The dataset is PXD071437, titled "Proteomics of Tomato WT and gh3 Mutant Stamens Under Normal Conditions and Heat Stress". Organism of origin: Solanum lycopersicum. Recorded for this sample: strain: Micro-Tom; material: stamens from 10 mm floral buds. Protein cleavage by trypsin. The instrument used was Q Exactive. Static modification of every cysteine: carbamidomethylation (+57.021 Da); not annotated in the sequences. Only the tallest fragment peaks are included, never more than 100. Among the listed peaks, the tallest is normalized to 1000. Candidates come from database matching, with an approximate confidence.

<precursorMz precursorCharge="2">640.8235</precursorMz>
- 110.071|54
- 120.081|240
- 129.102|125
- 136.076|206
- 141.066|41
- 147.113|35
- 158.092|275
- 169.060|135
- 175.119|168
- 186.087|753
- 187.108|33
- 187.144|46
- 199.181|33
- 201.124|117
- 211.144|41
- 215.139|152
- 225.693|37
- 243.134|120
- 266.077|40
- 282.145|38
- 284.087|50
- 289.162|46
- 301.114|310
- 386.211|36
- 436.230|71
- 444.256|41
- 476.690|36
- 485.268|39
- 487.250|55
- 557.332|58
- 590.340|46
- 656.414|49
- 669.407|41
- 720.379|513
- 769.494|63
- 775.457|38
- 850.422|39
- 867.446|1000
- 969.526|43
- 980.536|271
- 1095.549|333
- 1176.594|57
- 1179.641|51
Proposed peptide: NADIFGNIFNR
ID confidence: 0.99
Modifications: none; Chemical formula: C57H85N17O17; Monoisotopic mass: 1279.6309 Da; Mass error: +1.2 ppm; Matched intensity: 70%; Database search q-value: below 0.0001; Taxon: Solanum lycopersicum; Order not fixed by the main ion series: N1-A2, G6-I8
Fragment annotation:
- y1, 175.119
- y2, 289.162
- y3, 436.230
- y6, 720.379
- y7, 867.446
- y8, 980.536
- y9, 1095.549
- b2, 186.087
- b3, 301.114
- y7-NH3, 850.422
- b2-NH3, 169.060
- b3-NH3, 284.087
- a2, 158.092
- imm(F), 120.081